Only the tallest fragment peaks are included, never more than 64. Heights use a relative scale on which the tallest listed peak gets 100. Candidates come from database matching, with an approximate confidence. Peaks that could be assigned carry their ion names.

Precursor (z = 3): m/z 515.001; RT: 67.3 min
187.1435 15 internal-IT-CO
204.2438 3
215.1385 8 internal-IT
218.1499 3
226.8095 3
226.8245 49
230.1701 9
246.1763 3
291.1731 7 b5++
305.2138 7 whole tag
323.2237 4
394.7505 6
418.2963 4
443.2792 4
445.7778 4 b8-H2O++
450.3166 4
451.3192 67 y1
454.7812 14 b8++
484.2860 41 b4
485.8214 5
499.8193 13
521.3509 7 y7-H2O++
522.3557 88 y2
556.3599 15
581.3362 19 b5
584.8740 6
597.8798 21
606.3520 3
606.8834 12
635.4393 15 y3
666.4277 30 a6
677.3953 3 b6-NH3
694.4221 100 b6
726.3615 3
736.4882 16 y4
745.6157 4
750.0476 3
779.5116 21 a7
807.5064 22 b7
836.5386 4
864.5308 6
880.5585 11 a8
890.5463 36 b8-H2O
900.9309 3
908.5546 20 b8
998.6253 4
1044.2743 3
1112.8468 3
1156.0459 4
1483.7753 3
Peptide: RVVEPLITLAK(tmtpro)
Estimated probability: 0.99
Modifications: a TMTpro tag on K11
Elemental formula: C65[13C]7H128N16[15N]2O18
Monoisotopic mass: 1541.9830 Da
Backbone bonds with an ion: 7 of 10
Neutral mass: 1541.981 Da
Order not shown by the fragments: R1-E4

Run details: The protease used was trypsin. The measurements were made on Orbitrap Fusion Lumos.